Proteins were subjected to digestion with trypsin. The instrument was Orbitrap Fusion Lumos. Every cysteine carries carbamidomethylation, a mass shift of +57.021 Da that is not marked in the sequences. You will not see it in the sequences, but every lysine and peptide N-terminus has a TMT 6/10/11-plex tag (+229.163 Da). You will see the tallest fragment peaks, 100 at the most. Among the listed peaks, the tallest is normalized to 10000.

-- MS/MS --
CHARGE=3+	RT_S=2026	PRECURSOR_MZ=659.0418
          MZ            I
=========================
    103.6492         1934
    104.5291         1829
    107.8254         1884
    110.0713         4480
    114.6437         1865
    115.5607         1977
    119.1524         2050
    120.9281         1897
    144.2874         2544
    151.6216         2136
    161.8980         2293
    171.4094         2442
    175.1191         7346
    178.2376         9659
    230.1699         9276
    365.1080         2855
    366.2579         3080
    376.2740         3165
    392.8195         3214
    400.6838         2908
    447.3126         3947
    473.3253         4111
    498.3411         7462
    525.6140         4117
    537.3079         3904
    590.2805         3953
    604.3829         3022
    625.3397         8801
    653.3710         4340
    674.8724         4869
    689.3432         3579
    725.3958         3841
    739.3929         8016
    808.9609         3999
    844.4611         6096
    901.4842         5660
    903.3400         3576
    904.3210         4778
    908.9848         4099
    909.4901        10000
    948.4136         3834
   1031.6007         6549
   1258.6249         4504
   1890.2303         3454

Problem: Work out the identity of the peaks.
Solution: 230.17 (intact tag) | 625.34 (b9++) | 739.39 (b11++) | 498.34 (y4) | 175.12 (y1) | 1031.60 (y9) | 844.46 (b13++) | 674.87 (b10++) | 110.07 (imm H) | 653.37 (p-NH3+++) | 808.96 (y14++) | 590.28 (b3) | 689.34 (b4)

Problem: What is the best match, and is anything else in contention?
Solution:
1. EACVVRPAHVEPLLR	very strong

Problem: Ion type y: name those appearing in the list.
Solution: y1, y4, y9 and y14.

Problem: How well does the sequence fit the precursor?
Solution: Referenced to the computed m/z of 659.0418, the error is 0.0 ppm.

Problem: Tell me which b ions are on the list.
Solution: b3, b4, b9, b10, b11 and b13.